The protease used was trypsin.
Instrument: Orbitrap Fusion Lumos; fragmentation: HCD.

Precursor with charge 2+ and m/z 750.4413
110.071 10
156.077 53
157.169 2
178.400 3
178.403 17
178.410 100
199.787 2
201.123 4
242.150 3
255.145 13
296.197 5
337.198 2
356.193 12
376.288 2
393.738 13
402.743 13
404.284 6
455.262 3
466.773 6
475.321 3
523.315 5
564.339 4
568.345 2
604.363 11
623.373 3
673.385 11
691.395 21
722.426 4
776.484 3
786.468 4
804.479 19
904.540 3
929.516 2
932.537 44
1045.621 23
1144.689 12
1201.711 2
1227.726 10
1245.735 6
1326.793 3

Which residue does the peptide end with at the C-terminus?
Histidine [H].

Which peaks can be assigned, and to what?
{"y1 +H": 156.077, "y2 +V": 255.145, "y3 +T": 356.193, "y4 +V": 455.262, "y5 +L": 568.345, "b1 +[TMTpro]-V": 404.284, "b2 +A": 475.321, "b3 +E": 604.363, "b4 +S": 691.395, "b5 +L": 804.479, "b6 +Q": 932.537, "b7 +L": 1045.621, "b8 +V": 1144.689, "b9 +T": 1245.735, "b4-H2O": 673.385, "b5-H2O": 786.468, "b9-H2O": 1227.726, "b10-H2O": 1326.793, "a1": 376.288, "a5": 776.484, "a6": 904.540, "SL internal": 201.123, "LQ internal": 242.150, "immonium H": 110.071}

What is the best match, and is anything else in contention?
* [TMTpro]-VAESLQLVTVH (99%)

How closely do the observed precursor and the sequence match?
The error is 0.0 ppm, given a calculated m/z of 750.4413.

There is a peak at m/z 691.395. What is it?
The peak at m/z 691.395 is assigned to b4, which represents the first 4 residues (VAES), charge 1+.

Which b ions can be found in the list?
b1, b2, b3, b4, b5, b6, b7, b8 and b9.